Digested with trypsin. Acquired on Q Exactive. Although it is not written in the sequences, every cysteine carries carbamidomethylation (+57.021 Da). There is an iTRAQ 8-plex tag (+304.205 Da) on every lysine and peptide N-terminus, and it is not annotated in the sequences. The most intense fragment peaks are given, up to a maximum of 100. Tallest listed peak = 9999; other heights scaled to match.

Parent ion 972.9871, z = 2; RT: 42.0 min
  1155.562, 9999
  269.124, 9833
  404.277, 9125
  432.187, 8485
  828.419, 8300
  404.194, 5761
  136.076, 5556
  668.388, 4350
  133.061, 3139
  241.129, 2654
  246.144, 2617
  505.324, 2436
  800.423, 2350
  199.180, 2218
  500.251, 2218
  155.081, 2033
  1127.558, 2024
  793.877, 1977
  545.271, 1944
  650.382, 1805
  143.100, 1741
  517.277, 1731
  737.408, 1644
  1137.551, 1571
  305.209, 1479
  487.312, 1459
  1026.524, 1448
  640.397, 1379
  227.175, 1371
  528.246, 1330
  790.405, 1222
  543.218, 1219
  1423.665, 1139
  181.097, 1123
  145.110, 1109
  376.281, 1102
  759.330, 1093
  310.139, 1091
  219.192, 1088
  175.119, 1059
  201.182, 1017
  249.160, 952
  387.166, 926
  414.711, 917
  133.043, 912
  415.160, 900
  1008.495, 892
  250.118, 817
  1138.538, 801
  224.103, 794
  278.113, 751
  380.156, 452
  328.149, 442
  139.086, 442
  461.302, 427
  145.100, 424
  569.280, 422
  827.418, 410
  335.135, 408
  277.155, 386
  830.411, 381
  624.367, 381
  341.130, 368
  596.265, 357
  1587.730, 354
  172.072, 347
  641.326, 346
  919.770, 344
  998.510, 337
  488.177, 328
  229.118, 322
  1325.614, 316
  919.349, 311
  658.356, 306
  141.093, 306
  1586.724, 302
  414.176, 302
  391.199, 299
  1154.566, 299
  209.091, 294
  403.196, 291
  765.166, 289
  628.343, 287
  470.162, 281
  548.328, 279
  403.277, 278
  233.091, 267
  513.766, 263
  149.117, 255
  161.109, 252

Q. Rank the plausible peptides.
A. VTYCPTEPGNYIIN [99%]

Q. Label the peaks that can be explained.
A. immonium C(cam) 133.043, y1 133.061, immonium Y 136.076, int. PG 155.081, int. GN 172.072, int. II-CO 199.180, int. II 227.175, y2-NH3 229.118, y2 246.144, int. YI-CO 249.160, int. NY-CO 250.118, int. PGN 269.124, int. YI 277.155, int. NY 278.113, intact tag 305.209, int. PTE-H2O 310.139, int. PTE 328.149, int. GNY 335.135, a1 376.281, b1 404.277, int. PGNY 432.187, b2-H2O 487.312, int. CPTE 488.177, b2 505.324, int. PGNYI 545.271, int. PTEPGN 596.265, a3 640.397, b3-H2O 650.382, int. PGNYII 658.356, b3 668.388, y7 790.405, a4 800.423, b4 828.419, b6-H2O 1008.495, b6 1026.524, a7 1127.558, b7-H2O 1137.551, b7 1155.562, b10 1423.665, b11 1586.724, b11+i 1587.730

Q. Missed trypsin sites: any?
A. Zero.

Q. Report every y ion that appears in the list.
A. y1, y2 and y7.

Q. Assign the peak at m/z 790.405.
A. The signal at m/z 790.405 is annotated y7: the last 7 residues (PGNYIIN), charge 1+.